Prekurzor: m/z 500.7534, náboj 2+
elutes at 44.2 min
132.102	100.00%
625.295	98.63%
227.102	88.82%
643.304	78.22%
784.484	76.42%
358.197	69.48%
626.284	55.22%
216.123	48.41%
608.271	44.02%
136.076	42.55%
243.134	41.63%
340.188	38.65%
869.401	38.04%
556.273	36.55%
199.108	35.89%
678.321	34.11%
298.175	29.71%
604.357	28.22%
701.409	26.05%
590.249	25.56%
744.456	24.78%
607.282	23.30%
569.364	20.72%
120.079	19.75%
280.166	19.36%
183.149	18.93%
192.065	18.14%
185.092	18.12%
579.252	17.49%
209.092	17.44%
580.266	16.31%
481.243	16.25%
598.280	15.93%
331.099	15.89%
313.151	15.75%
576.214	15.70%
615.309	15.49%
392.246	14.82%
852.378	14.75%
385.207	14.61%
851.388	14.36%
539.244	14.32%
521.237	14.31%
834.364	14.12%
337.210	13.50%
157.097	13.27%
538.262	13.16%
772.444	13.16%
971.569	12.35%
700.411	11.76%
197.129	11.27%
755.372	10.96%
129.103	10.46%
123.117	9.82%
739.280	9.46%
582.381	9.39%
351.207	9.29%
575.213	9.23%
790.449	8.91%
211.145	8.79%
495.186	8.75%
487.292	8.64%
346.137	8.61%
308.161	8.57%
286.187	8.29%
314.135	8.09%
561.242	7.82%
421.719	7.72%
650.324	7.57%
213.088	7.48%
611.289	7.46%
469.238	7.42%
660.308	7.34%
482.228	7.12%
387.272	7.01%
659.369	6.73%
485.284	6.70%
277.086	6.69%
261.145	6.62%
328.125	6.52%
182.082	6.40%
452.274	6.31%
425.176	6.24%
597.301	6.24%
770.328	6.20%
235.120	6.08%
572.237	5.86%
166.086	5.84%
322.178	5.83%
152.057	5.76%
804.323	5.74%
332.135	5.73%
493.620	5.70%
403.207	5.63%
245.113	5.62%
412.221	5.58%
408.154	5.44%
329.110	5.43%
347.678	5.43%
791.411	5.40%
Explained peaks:
132.102,y1
261.145,y2
358.197,y3
185.092,b2
298.175,b3
385.207,b4
556.273,b6
643.304,b7
869.401,b9
243.134,y2-H2O
340.188,y3-H2O
598.280,y6-H2O
280.166,b3-H2O
481.243,b5-H2O
482.228,b5-NH3
538.262,b6-H2O
539.244,b6-NH3
625.295,b7-H2O
626.284,b7-NH3
851.388,b9-H2O
852.378,b9-NH3
157.097,a2
615.309,a7
314.135,int SPE
346.137,int SNGS
412.221,int PISN
469.238,int PISNG
Match: SPISNGSPEL - confident
Mass error: +4.9 ppm; Bond coverage: 7 of 9; Protein match: ETS-related transcription factor Elf-2 (ELF2, Q15723); Position in protein: 185-194; Residues the ladder does not order: S1-P2, N5-G6

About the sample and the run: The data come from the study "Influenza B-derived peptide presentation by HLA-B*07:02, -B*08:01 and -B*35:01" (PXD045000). Origin (species): Homo sapiens. Experimental condition: strain: C1R.B*35:01; material: B-lymphoblastoid cells; genotype: transfected with HLA-B*35:01; treatment: uninfected; extract: HLA class I peptides immunopurified with W6/32 antibody; fraction: pool 3. Protease digestion: not performed. For these measurements the instrument was Q Exactive.